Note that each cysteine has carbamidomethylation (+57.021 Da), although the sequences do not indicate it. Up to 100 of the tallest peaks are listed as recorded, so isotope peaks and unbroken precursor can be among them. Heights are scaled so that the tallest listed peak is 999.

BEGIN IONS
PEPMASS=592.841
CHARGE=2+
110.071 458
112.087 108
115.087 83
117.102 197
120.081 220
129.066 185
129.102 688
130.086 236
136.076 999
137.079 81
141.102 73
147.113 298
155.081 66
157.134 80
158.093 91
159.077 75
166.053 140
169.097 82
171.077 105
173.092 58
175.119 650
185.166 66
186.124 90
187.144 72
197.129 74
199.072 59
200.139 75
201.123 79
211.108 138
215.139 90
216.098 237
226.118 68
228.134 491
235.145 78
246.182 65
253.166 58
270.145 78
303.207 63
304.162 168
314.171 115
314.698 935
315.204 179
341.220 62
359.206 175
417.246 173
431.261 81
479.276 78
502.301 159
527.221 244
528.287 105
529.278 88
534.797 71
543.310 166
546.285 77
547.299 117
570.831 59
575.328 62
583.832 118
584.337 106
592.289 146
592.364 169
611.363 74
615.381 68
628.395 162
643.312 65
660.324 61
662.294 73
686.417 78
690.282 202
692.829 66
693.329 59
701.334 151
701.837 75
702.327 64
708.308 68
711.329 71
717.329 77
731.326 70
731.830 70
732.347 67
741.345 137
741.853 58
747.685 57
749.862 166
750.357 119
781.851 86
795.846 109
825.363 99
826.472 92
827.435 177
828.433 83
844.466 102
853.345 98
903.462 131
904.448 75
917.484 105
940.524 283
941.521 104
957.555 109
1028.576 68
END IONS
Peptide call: VQLTDIRPSR
Assignment confidence: confident
Elemental formula: C50H89N17O16 | Bonds covered: 6 of 9 | Source protein: Anosmin-1 (ANOS1, P23352)
Fragment annotation:
ion	m/z
imm. R-NH3	112.087
y1-NH3	158.093
y1	175.119
a2	200.139
b2-NH3	211.108
b2	228.134
y5^2	314.698
b3	341.220
y3	359.206
y8^2	479.276
y9-NH3^2	534.797
y9^2	543.310
prec-H2O^2	583.832
prec-H2O^2 13C	584.337
y5-NH3	611.363
y5	628.395
b7	826.472
y7-NH3	827.435
y7-NH3 13C	828.433
y7	844.466
y8-NH3	940.524
y8-NH3 13C	941.521
y8	957.555

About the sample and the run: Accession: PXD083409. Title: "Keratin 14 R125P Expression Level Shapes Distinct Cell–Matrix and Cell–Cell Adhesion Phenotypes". The sample under study is from Homo sapiens. The study asks how the expression level of the dominant keratin 14 R125P mutation, which causes epidermolysis bullosa simplex, reshapes the adhesome and matrisome. Integrin adhesion complexes were isolated from isogenic human keratinocyte lines expressing defined ratios of wild-type and mutant K14 and quantified by label-free spectral-count proteomics. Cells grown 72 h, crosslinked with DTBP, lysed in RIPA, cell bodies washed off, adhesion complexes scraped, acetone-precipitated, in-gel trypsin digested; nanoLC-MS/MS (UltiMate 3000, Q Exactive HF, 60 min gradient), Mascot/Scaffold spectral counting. Sample details: material: integrin adhesion complexes from keratinocytes; time: 72 h culture; extract: DTBP-crosslinked integrin adhesion complex isolation, in-gel trypsin digestion. Peptides were produced with trypsin as the protease. The spectra were recorded on Q Exactive HF.